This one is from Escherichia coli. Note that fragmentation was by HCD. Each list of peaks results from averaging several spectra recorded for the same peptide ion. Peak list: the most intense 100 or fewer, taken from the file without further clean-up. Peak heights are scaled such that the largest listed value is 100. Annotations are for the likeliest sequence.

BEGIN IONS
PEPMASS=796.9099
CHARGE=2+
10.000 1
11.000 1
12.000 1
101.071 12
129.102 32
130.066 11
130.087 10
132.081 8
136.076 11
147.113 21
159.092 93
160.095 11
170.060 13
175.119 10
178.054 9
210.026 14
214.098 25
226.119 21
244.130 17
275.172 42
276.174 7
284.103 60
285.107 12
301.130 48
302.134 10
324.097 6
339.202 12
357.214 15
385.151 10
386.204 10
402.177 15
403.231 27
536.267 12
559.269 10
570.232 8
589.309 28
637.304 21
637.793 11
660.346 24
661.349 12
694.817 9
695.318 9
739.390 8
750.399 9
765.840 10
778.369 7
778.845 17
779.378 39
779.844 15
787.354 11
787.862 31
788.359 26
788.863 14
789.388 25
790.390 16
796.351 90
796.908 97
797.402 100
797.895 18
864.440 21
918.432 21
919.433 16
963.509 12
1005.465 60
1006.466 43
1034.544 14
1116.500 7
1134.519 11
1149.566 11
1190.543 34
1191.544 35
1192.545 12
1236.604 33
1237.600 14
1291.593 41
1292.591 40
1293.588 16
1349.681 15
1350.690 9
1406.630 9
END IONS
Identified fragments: y1 +K = 147.11, y6 = 536.27, y7 +T = 637.30, y8 +L = 750.40, y9 +N = 864.44, y10 +V = 963.51, y11 +A = 1034.54, y12 +D = 1149.57, y13 +S = 1236.60, y14 +L = 1349.68, y15²⁺ +K = 739.39, b2 +DK = 244.13, b3 +L = 357.21, b5 +SD = 559.27, y1-H2O = 129.10, y1-NH3 = 130.09, b2-H2O = 226.12, b3-H2O = 339.20, prec²⁺ = 796.91, internal NLTG = 386.20, prec²⁺ M+1 = 797.40, prec²⁺ M+2 = 797.90, y13 M+1 = 1237.60, y14 M+1 = 1350.69
Possible peptides:
1. DKLSDAVNLTGGTSSK 0.99
Monoisotopic mass: 1591.8053 Da
Matched intensity: 31%
Bond coverage: 11 of 15
Stretches of unproven order: G11-S15